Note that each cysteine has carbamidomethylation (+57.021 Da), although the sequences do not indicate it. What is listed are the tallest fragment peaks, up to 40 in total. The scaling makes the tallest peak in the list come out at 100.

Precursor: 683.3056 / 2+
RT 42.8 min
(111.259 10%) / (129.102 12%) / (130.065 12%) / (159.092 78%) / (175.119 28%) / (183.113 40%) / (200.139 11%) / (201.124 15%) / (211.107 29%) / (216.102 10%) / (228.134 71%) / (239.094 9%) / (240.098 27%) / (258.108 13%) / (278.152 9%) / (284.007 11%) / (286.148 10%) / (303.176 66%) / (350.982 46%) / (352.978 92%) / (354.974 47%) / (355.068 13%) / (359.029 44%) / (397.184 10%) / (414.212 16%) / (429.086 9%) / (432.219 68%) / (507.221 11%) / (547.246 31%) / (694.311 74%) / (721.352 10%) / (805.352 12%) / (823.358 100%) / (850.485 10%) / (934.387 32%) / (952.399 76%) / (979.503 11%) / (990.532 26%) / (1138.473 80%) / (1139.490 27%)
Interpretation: LNWEEFDEQR [almost certain, 99%]
Modifications: none
Molecular formula: C60H84N16O21
Monoisotopic mass: 1364.5997 Da
Error: -2.2 ppm
Explained intensity: 64%
Cleavages seen: 8 of 9
From protein: Uncharacterized protein C8orf74 (C8orf74, Q6P047)
Observed mass: 1364.597 Da
Peaks accounted for: 175.119: y(1)+, 303.176: y(2)+, 432.219: y(3)+, 547.246: y(4)+, 694.311: y(5)+, 823.358: y(6)+, 952.399: y(7)+, 1138.473: y(8)+, 228.134: b(2)+, 414.212: b(3)+, 934.387: b(7)+, 286.148: y(2)-NH3+, 805.352: y(6)-H2O+, 211.107: b(2)-NH3+, 397.184: b(3)-NH3+, 200.139: a(2)+, 240.098: EQ-H2O internal, 258.108: EQ internal, 159.092: immonium W

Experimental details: Sample origin: Homo sapiens. Ion dissociation was performed by HCD.